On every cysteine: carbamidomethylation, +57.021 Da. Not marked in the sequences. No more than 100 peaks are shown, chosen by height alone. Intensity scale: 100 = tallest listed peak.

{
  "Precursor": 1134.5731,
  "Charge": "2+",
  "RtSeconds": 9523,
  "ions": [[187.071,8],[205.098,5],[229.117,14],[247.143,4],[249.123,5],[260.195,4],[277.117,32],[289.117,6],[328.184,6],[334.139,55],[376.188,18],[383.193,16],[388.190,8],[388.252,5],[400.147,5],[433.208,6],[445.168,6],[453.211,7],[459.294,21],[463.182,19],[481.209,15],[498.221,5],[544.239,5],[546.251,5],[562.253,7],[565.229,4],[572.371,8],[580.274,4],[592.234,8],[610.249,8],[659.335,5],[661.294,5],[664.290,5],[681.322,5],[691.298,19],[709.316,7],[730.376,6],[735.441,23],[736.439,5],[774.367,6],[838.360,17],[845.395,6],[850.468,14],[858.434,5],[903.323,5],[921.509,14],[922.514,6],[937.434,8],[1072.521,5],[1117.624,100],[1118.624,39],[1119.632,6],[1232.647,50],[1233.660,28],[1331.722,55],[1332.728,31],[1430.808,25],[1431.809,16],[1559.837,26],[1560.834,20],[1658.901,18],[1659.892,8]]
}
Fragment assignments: y2 (260.195) | y3 (388.252) | y4 (459.294) | y5 (572.371) | y6 (735.441) | y7 (850.468) | y8 (921.509) | y10 (1117.624) | y11 (1232.647) | y12 (1331.722) | y13 (1430.808) | y14 (1559.837) | y15 (1658.901) | b2 (205.098) | b3 (334.139) | b4 (481.209) | b5 (610.249) | b6 (709.316) | b7 (838.360) | b8 (937.434) | b5-H2O (592.234) | b6-H2O (691.298) | a4 (453.211) | a6 (681.322) | int(GE) (187.071) | int(EV) (229.117) | int(EF-CO) (249.123) | int(EF) (277.117) | int(FEV) (376.188) | int(DPVA) (383.193) | int(GEFE) (463.182) | y6+i (736.439) | y8+i (922.514) | y10+i (1118.624) | y10+2i (1119.632) | y11+i (1233.660) | y12+i (1332.728) | y13+i (1431.809) | y14+i (1560.834) | y15+i (1659.892)
Best hit: FGEFEVEVVDPVADYLAQLK (confidence 99%)
Modifications: none
Molecular formula: C106H158N22O33
Theoretical neutral mass: 2267.1362 Da
Explained intensity: 87%
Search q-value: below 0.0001
From protein: phosphoglucomutase (alpha-D-glucose-1,6-bisphosphate-dependent) (CHLRE_06g278210v5, A8J8Z1)
Protein positions: 216-235
Precursor neutral mass: 2267.132 Da

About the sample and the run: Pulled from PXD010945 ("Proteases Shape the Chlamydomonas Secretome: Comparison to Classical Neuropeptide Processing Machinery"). The sample comes from Chlamydomonas reinhardtii. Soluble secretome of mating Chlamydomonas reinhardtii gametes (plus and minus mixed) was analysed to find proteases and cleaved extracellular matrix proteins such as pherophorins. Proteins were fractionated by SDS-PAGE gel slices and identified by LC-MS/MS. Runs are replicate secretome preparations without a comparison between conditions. Experimental condition: material: soluble secretome of mating gametes; extract: SDS-PAGE gel slice, tryptic digest. enzyme=trypsin. Instrument = Orbitrap Fusion.